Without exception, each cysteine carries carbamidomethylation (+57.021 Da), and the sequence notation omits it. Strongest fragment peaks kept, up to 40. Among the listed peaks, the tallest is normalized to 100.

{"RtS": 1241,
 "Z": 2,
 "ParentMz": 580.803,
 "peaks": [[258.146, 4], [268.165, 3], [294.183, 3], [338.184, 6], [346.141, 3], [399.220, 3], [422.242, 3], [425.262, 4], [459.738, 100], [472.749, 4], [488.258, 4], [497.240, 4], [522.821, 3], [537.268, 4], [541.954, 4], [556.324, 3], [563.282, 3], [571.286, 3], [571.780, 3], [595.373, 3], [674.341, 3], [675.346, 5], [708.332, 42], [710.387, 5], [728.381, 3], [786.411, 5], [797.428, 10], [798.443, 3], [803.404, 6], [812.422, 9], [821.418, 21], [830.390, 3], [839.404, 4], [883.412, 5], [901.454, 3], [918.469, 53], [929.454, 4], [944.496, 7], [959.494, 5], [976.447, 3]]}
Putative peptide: LEPLGNDQFK
How sure: secure
Modified residues: none
Formula: C52H81N13O17
Calculated monoisotopic mass: 1159.5873 Da
Share of listed intensity explained: 65%
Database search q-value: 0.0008
From protein: Biotin/lipoic acid binding domain protein (MXAN_1110, Q1DDA3)
Organism: Myxococcus xanthus
Precursor neutral mass: 1159.591 Da
Peptide ends: one end was not made by the enzyme
Assignments: int PLG (268.165), y2 (294.183), y3 (422.242), y8++ (459.738), int PLGND (497.240), y4 (537.268), y6 (708.332), y7-H2O (803.404), y7 (821.418), y8 (918.469)

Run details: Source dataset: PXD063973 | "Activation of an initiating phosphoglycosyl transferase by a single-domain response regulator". Sampled organism(s): Myxococcus xanthus DK 1622. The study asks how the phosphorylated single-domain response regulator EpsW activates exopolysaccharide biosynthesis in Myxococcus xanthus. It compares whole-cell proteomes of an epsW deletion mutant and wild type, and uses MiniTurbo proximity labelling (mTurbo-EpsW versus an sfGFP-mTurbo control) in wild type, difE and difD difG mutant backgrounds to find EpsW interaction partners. Recorded for this sample: strain: DK1622 background; material: cells. Peptides were generated by digestion with trypsin. Data were collected with HCD fragmentation on Orbitrap Exploris 480.